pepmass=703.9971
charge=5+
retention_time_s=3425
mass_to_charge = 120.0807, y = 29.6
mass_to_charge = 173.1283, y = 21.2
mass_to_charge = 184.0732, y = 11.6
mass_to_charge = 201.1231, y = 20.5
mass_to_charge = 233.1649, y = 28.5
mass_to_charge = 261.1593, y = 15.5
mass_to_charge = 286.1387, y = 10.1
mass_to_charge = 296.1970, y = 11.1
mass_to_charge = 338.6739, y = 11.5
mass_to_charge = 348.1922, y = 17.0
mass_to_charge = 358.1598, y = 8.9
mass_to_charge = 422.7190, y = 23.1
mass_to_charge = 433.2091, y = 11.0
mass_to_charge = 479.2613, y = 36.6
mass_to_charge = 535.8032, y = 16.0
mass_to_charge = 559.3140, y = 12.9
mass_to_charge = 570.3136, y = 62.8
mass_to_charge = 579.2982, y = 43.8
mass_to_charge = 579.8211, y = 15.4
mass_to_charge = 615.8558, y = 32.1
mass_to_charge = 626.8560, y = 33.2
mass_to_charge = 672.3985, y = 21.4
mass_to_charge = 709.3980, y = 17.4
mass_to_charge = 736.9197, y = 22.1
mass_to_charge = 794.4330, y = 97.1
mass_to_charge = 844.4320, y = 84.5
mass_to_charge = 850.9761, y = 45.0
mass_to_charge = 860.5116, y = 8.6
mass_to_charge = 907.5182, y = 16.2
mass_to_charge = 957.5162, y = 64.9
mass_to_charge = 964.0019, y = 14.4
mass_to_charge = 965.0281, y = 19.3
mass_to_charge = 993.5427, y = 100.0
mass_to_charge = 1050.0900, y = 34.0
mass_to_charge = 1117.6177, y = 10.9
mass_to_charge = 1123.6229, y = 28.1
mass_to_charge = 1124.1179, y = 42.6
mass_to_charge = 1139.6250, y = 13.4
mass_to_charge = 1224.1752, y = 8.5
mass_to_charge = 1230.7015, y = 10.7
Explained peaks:
- y(18)++, 993.5427
- b(9), 844.4320
- b(10), 957.5162
- b(12)-H2O++, 570.3136
- y(15)++, 850.9761
- y(20)++ isotope, 1124.1179
- b(10)++, 479.2613
- y(19)++, 1050.0900
- b(13)-H2O++, 626.8560
- y(11)++, 615.8558
- imm(F), 120.0807
- IF-CO internal, 233.1649
- y(20)++, 1123.6229
- b(9)++, 422.7190
- y(13)++, 736.9197
- y(12)++, 672.3985
- IS-CO internal, 173.1283
- IS internal, 201.1231
- b(14)++, 709.3980
- SIF internal, 348.1922
- y(16)++, 907.5182
- b(11)++, 535.8032
- IF internal, 261.1593
- b(12)-H2O, 1139.6250
- y(10)++, 559.3140
- b(7)++, 338.6739
- FLGD internal, 433.2091
- y(10), 1117.6177
- y(11), 1230.7015
- LGD internal, 286.1387
- LDE internal, 358.1598
Candidate: LGAHEAPPAIISIFLGDLLDEIIEQIEKGGTKK
Probability: 99%
Elemental formula: C160H263N39O49
Theoretical neutral mass: 3514.9287 Da
Mass error: +5.8 ppm
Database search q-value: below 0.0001
Observed mass: 3514.949 Da
Residues the ladder does not order: L1-P7, P8-A9, S12-I13, G16-D17, L19-D20, E24-K33

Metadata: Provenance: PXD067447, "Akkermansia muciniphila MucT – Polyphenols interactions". Taxonomy: Akkermansia muciniphila ATCC BAA-835. Sample details: strain: MucT (ATCC BAA-835); material: cells; medium: basal medium; treatment: vehicle control; time: 21 h. Proteolytic enzyme: trypsin. Fragmentation by HCD; spectra measured on Orbitrap Exploris 480.